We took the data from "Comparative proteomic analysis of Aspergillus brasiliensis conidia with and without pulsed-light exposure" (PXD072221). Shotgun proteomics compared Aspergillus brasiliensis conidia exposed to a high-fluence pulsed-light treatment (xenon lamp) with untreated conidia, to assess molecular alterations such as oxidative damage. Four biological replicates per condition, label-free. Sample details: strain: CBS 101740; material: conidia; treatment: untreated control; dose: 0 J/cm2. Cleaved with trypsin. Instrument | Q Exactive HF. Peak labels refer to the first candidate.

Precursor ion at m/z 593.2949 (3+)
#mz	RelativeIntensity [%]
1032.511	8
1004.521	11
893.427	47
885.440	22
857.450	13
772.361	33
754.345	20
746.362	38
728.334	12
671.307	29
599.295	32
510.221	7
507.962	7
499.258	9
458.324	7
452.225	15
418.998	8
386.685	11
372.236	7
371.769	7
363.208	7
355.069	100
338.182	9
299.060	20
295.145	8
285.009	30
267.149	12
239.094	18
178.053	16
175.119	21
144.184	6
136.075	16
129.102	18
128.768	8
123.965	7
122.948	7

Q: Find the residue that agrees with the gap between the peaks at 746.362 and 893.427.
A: With a residue mass of 147.068, phenylalanine (F) matches the gap of 147.065.

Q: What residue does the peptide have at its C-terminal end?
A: Arginine, written R.

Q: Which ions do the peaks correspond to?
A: 136.075 [imm(Y)], 175.119 [y1], 267.149 [internal FF-CO], 295.145 [internal FF], 338.182 [y2], 386.685 [b7++], 452.225 [y3], 499.258 [b4], 599.295 [y4], 671.307 [b6], 746.362 [y5], 754.345 [b7-H2O], 772.361 [b7], 857.450 [a8], 885.440 [b8], 893.427 [y6], 1004.521 [a9], 1032.511 [b9]

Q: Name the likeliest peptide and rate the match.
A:
#1 RVQDGDTLFFFNYR, probability 0.99

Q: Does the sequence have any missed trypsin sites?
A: 1 missed: after R1.

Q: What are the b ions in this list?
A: b4, b6, b7, b8 and b9.